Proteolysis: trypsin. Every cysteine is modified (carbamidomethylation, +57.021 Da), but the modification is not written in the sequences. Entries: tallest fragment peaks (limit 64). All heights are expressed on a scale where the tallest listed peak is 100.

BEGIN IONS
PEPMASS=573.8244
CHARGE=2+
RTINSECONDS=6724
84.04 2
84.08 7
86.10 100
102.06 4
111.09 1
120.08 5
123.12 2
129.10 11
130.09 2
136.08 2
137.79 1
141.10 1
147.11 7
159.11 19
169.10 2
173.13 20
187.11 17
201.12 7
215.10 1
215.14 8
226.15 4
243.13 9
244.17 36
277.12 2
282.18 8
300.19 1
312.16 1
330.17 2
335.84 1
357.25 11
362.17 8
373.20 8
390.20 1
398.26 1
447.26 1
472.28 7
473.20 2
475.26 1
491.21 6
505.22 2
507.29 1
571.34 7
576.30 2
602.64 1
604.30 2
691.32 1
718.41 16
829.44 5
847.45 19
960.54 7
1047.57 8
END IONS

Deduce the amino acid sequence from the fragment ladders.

For precursor m/z 573.8244 and charge 2+: neutral mass 1145.634 Da.

y series, read from the C-terminus, starting from water plus a proton (19.018):
y1 147.11: +128.09 = K
y2 244.17: +97.06 = P
y3 357.25: +113.08 = L/I
y4 472.28: +115.03 = D
y5 571.34: +99.06 = V
y6 718.41: +147.07 = F
y7 847.45: +129.04 = E
y8 960.54: +113.09 = L/I
y9 1047.57: +87.03 = S
Gap from the last y ion to MH+: 99.07 = V

b ladder from the N-terminus, baseline proton = 1.007:
b2 187.11: +186.10 = possibly S + V (order not shown)
b3 300.19: +113.08 = L/I
b5 576.30: +276.11 = possibly E + F (order not shown)

The matching peptide is VSIEFVDLPK; 1145.633 Da is its calculated mass. Telling L from I takes more than these masses.

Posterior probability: 99%
Marked peaks: 84.04: imm E-H2O, 84.08: imm K-NH3, 86.10: imm L/I, 102.06: imm E, 120.08: imm F, 129.10: y1-H2O, 130.09: y1-NH3, 147.11: y1, 159.11: a2, 169.10: b2-H2O, 173.13: int(SI-CO), 187.11: b2, 201.12: int(SI), 215.10: int(VD), 215.14: int(IE-CO), 226.15: y2-H2O, 243.13: int(IE), 244.17: y2, 277.12: int(EF), 282.18: b3-H2O, 300.19: b3, 312.16: int(SIE-H2O), 330.17: int(SIE), 357.25: y3, 362.17: int(FVD), 390.20: int(IEF), 472.28: y4, 475.26: int(FVDL), 491.21: int(EFVD), 571.34: y5, 576.30: b5, 718.41: y6, 829.44: y7-H2O, 847.45: y7, 960.54: y8, 1047.57: y9